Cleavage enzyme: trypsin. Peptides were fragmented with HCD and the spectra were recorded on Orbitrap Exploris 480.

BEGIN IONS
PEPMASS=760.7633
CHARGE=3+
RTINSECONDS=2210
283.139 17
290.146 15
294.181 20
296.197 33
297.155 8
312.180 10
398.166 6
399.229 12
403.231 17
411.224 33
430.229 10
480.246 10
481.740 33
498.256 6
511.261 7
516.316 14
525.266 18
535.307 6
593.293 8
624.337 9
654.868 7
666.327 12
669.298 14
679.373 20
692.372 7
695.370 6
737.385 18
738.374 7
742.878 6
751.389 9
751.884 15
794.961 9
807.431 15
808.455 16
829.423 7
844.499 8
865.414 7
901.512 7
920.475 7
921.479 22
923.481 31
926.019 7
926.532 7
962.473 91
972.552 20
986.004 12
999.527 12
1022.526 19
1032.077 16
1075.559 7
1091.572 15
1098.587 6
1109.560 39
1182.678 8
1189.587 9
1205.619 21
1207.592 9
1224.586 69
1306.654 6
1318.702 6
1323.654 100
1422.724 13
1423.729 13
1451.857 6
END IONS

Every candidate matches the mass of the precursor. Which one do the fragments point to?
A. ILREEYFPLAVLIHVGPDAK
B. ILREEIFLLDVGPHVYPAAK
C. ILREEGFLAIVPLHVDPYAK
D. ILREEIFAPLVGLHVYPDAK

Answer: D (ILREEIFAPLVGLHVYPDAK). How many b and y ions match? 3 for A, 2 for B, 8 for C and 17 for D.

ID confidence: 0.99
Fragment assignments:
y5++	297.155
b5-H2O++	312.180
y4	430.229
b9++	535.307
y5	593.293
b5-NH3	624.337
y12++	654.868
y6	692.372
b14++	794.961
y7	829.423
b15++	844.499
b7	901.512
b16++	926.019
b8	972.552
y9	999.527
b18++	1032.077
y10	1098.587
b10	1182.678
b13	1451.857